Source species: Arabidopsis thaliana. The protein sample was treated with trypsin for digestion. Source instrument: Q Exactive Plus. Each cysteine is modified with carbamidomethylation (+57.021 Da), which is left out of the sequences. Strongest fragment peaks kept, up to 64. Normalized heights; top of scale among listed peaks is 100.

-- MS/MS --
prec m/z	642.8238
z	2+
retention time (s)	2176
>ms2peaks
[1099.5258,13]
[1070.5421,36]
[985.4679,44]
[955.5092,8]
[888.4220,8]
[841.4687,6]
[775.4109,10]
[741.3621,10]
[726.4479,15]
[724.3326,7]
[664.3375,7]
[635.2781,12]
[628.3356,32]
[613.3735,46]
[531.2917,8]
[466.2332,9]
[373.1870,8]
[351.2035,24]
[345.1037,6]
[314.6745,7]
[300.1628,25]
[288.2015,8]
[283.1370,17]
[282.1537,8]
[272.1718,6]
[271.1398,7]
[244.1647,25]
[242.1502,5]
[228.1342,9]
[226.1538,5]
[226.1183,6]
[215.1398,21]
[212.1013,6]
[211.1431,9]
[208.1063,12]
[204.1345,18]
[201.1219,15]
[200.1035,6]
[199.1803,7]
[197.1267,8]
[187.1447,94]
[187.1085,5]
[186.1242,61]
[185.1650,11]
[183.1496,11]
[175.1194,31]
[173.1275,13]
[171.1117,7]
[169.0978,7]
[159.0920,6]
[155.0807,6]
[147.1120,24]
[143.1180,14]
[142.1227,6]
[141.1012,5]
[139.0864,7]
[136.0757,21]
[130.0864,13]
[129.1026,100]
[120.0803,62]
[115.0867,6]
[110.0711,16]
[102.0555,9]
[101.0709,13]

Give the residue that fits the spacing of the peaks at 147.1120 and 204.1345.
Difference 57.0225, in line with glycine (G) (residue mass 57.0215).

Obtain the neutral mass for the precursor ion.
Multiplying (m/z − 1.00728) by 2 gives a neutral mass of 1283.633 Da.

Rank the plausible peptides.
GKNPFQFDFGK (confident)

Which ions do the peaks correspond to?
101.0709: Imm-Q; 120.0803: Imm-F; 129.1026: y1-H2O; 130.0864: y1-NH3; 147.1120: y1; 169.0978: b2-NH3; 186.1242: b2; 187.1085: y2-NH3; 204.1345: y2; 272.1718: a3; 282.1537: b3-H2O; 283.1370: b3-NH3; 300.1628: b3; 351.2035: y3; 373.1870: int PFQ; 466.2332: y4; 724.3326: y6-NH3; 741.3621: y6; 888.4220: y7; 985.4679: y8; 1099.5258: y9